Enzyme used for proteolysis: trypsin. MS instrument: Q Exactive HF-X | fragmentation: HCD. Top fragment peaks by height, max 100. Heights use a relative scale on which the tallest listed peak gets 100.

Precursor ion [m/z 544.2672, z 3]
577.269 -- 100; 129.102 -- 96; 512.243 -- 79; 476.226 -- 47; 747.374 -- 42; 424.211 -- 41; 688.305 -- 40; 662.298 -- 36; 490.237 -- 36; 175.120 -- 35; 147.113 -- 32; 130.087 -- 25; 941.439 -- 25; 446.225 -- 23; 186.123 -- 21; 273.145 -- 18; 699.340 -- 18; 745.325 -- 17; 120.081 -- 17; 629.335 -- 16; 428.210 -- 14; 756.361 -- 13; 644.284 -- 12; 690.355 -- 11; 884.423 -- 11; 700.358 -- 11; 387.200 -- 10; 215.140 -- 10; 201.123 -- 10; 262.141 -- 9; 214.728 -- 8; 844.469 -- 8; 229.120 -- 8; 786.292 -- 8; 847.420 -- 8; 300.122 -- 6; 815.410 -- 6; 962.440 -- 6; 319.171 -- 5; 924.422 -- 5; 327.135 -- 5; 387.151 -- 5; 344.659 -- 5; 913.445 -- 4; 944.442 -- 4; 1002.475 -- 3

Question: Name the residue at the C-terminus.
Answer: Arginine (R)

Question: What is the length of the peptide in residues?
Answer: Residue count: 16.

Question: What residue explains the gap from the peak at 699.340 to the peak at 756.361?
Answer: The residue mass of glycine (G) is 57.021, which matches the gap of 57.021.

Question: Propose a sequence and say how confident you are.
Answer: VEREGQGQGLSGNSGR
Chance of being right: 99%

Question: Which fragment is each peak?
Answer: 175.120 y1; 201.123 a2; 229.120 b2; 319.171 y3; 490.237 y5; 577.269 y6; 690.355 y7; 699.340 b6; 747.374 y8; 756.361 b7; 884.423 b8; 913.445 a9; 924.422 b9-NH3; 941.439 b9